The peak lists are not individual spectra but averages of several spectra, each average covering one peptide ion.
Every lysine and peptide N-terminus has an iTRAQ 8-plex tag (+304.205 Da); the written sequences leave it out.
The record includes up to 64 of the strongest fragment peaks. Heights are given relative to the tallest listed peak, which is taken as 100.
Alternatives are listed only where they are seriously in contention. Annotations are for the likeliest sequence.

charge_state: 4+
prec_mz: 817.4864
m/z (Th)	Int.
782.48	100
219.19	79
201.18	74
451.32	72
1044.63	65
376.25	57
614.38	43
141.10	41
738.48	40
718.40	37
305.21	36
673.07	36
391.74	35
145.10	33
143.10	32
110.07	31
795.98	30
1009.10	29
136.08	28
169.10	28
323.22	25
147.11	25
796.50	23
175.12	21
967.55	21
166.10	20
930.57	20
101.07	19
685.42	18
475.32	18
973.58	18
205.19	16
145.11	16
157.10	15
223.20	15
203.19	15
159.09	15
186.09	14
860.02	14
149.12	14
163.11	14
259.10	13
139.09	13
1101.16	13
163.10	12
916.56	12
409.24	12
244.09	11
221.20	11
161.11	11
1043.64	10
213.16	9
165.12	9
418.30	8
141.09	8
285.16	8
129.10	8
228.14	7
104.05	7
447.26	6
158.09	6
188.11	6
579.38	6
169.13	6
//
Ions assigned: y1+ +K (451.32), y2+ +Y (614.38), y3+ +A (685.42), y4+ +P (782.48), y4++ (391.74), y6+ +GQ (967.55), b1+ +A (376.25), b2+ +V (475.32), b4+ +QD (718.40), b7+ +VIL (1043.64), b8++ +K (738.48), b9++ +N[Deamidated] (795.98), b11++ +GA (860.02), b12++ +L (916.56), b13++ +N (973.58), b14++ +A (1009.10), b15++ +A (1044.63), b16++ +I (1101.16), internal VG-CO (129.10), internal PA-CO (141.10), internal VG (157.10), internal NA-CO (158.09), internal PA (169.10), internal NA (186.09), internal VI (213.16), internal VQ (228.14), internal QD (244.09), internal VGQ (285.16), immonium Q (101.07), immonium Y (136.08), whole tag (305.21), b9++ M+1 (796.50)
Ranking:
1. AVQDVILKN[Deamidated]GALNAAIVGQPAYK, very high, 99%
Molecular formula: C127[13C]21H248N37[15N]3O41 | Bonds covered: 17 of 22 | From protein: Bifunctional aldehyde-alcohol dehydrogenase AdhE (adhE, P0A9Q7) | Location: 281-303 | Residues whose order the peaks leave open: Q3-D4, V5-L7, G10-A11, G18-Q19

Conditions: The specimen is from Escherichia coli. Precursors were fragmented using HCD.